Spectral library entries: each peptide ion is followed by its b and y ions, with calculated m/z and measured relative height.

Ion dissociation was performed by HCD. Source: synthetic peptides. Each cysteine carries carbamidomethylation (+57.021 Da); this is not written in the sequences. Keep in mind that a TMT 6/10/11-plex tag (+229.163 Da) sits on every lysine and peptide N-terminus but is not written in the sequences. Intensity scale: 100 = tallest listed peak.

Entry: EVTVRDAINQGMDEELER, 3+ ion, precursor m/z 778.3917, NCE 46
175.119 100 y1
304.162 10 y2
359.213 47 b1
407.753 7 b5²⁺
417.246 29 y3
458.281 36 b2
465.266 31 b6²⁺
500.785 9 b7²⁺
546.288 16 y4
557.327 12 b8²⁺
559.329 55 b3
614.348 21 b9²⁺
658.397 17 b4
675.331 42 y5
678.378 6 b10²⁺
706.888 16 b11²⁺
772.409 4 b12²⁺
790.358 6 y6
829.922 23 b13²⁺
929.525 5 b6
978.420 10 y8
1220.521 5 y10
1227.689 4 b9
1333.605 4 y11

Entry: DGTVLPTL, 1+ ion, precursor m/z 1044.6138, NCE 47
132.102 1 y1
233.150 8 y2
330.202 3 y3
345.197 67 b1
402.219 61 b2
503.266 100 b3
602.335 10 b4

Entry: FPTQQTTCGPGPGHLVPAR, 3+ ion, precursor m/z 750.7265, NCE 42
172.108 5 y3²⁺
175.119 42 y1
246.156 5 y2
343.209 78 y3
346.714 9 y6²⁺
375.224 5 y7²⁺
377.239 100 b1
423.751 6 y8²⁺
442.277 28 y4
452.262 7 y9²⁺
474.291 8 b2
500.788 6 y10²⁺
529.299 3 y11²⁺
555.361 31 y5
575.339 38 b3
692.420 11 y6
703.398 35 b4
749.442 11 y7
831.456 16 b5
846.494 17 y8
903.516 13 y9
932.504 5 b6
1000.569 15 y10
1033.552 4 b7
1057.590 14 y11
1193.582 2 b8
1217.621 9 y12
1250.604 3 b9
1318.668 4 y13
1404.678 1 b11
1419.716 2 y14